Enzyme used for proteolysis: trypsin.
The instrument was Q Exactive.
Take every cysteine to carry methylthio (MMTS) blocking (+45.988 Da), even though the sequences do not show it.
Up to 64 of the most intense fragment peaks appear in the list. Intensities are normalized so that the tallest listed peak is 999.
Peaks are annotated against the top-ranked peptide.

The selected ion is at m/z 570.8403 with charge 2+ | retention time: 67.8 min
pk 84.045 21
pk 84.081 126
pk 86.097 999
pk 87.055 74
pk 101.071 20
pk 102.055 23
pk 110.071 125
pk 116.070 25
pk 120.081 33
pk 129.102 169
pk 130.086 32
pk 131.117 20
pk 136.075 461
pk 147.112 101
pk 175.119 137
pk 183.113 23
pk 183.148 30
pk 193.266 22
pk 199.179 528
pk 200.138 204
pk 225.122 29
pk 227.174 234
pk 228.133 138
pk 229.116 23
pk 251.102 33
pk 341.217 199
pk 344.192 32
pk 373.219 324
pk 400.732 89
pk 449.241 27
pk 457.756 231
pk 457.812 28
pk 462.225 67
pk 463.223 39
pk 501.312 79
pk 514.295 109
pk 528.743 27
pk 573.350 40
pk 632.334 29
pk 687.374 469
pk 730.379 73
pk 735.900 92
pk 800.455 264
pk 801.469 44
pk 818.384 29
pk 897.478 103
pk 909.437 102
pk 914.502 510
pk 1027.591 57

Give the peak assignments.
84.08 Imm-K-NH3, 86.10 Imm-L/I, 87.06 Imm-N, 175.12 y1, 199.18 a2, 200.14 internal AK, 227.17 b2, 228.13 internal LN, 229.12 internal LD, 341.22 b3, 344.19 y6(2+), 373.22 y3, 400.73 y7(2+), 449.24 y8-NH3(2+), 457.76 y8(2+), 501.31 y4, 514.30 y9(2+), 687.37 y6, 800.46 y7, 897.48 y8-NH3, 914.50 y8, 1027.59 y9

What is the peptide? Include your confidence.
LLNLDAKPTR
Conf.: near certain

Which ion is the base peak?
The ion Imm-L/I gives the peak at m/z 86.097; it corresponds to the immonium ion of leucine or isoleucine.

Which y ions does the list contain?
y1, y3, y4, y6, y7, y8 and y9.